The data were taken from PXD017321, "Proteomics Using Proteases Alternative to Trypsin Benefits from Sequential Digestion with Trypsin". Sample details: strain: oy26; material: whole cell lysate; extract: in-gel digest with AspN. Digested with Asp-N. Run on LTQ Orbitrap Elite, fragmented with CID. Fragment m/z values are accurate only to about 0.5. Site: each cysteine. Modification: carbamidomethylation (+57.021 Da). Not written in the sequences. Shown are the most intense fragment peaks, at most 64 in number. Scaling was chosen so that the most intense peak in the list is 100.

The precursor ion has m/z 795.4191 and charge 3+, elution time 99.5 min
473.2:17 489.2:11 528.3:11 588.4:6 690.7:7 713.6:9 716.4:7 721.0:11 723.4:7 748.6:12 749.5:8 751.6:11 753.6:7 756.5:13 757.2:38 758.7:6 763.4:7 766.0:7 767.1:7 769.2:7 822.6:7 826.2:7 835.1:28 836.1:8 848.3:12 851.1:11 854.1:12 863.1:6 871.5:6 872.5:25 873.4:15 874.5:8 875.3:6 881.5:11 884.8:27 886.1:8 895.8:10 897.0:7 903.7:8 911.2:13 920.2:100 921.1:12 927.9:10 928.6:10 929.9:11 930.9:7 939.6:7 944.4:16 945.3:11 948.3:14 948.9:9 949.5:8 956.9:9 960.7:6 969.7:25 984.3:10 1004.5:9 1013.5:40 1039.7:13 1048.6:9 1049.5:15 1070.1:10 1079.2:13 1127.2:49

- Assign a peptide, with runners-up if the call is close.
  1) DIMSVAVRPGVVDTPMQVSIRN, 99%

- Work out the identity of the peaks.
  489.2 = y4 | 528.3 = b5-H2O | 588.4 = y5 | 721.0 = b14^2 | 757.2 = y14^2 or y21^3 | 835.1 = y15^2 or b16^2 | 872.5 = b8 | 873.4 = b8 isotope | 884.8 = y16^2 | 920.2 = y17^2 | 939.6 = b18-H2O^2 | 944.4 = y8 | 945.3 = y8 isotope | 960.7 = y18-H2O^2 | 969.7 = y18^2 or b9 | 1013.5 = y19^2 | 1039.7 = b20-H2O^2 | 1048.6 = b20^2

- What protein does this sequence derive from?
  Uncharacterized oxidoreductase C30D10.05c (SPBC30D10.05c, O14351), residues 170 to 191.

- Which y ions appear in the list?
  y4, y5, y8, y16, y17 and y19.

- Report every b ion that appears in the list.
  b8, b14 and b20.